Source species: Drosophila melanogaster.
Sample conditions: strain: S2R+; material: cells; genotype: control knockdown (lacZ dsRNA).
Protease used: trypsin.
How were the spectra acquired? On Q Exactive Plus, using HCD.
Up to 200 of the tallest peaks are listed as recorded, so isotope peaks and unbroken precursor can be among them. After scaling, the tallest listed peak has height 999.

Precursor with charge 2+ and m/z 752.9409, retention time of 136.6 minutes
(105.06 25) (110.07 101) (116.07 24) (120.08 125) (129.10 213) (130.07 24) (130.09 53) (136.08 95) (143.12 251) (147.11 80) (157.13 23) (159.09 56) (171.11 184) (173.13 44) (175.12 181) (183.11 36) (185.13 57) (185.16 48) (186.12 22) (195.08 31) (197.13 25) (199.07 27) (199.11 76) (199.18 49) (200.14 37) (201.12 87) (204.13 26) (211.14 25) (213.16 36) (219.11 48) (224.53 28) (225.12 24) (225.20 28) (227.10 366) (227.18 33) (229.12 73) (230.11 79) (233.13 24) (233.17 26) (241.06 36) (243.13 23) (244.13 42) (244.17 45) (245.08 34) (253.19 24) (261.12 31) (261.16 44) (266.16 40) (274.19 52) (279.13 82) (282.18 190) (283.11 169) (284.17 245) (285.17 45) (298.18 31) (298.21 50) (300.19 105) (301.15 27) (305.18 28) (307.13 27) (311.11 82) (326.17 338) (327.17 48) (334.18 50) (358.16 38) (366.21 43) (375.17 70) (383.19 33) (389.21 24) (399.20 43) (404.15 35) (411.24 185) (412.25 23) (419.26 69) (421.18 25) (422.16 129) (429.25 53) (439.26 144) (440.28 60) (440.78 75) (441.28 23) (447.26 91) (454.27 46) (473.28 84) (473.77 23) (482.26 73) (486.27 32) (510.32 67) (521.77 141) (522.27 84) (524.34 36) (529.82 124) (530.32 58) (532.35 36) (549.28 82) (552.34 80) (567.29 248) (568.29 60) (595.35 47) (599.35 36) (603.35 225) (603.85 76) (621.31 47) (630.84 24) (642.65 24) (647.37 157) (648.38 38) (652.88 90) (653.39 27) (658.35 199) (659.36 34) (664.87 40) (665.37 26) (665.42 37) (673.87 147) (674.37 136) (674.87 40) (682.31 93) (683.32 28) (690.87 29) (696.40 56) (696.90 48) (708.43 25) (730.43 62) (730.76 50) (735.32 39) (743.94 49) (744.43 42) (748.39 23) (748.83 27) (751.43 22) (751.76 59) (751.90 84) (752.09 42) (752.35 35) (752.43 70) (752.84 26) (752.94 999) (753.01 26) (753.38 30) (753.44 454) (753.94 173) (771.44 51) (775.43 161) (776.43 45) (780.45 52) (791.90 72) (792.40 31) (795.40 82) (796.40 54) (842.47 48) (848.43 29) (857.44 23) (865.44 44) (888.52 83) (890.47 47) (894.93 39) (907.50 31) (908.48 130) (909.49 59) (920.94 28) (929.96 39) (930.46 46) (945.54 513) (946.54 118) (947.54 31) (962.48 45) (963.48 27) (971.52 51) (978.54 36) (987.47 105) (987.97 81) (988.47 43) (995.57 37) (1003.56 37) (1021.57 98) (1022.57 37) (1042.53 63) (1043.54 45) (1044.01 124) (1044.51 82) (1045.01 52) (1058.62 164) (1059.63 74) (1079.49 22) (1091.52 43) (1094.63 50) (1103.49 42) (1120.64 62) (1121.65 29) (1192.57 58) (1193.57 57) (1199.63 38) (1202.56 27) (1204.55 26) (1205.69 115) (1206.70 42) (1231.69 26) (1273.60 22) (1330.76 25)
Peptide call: LSVFLGLQHVHVR, 99%
Formula: C70H113N21O16; Mass error: -0.1 ppm; Bond coverage: 12 of 12; Protein: Tubulin-specific chaperone D (Tbcd, Q9VQ78); Protein positions: 1100-1112; Residues whose order the peaks leave open: none
Peaks accounted for: 110.07 (H immonium), 120.08 (F immonium), 173.13 (a2), 175.12 (y1), 183.11 (b2-H2O), 201.12 (b2), 274.19 (y2), 282.18 (b3-H2O), 300.19 (b3), 334.18 (internal SVF), 411.24 (y3), 412.25 (y3 isotope), 419.26 (a4), 429.25 (b4-H2O), 447.26 (b4), 473.28 (y8^2), 473.77 (y8^2 isotope), 510.32 (y4), 529.82 (y9^2), 530.32 (y9^2 isotope), 599.35 (b6-H2O), 603.35 (y10^2), 603.85 (y10^2 isotope), 647.37 (y5), 648.38 (y5 isotope), 652.88 (y11^2), 653.39 (y11^2 isotope), 696.40 (y12^2), 696.90 (y12^2 isotope), 743.94 (parent-H2O^2), 744.43 (parent-H2O^2 isotope), 752.94 (parent^2), 753.44 (parent^2 isotope), 753.94 (parent^2 2nd isotope), 775.43 (y6), 776.43 (y6 isotope), 888.52 (y7), 945.54 (y8), 946.54 (y8 isotope), 947.54 (y8 2nd isotope), 978.54 (b9-NH3), 995.57 (b9), 1058.62 (y9), 1059.63 (y9 isotope), 1094.63 (b10), 1205.69 (y10), 1206.70 (y10 isotope), 1231.69 (b11), 1330.76 (b12)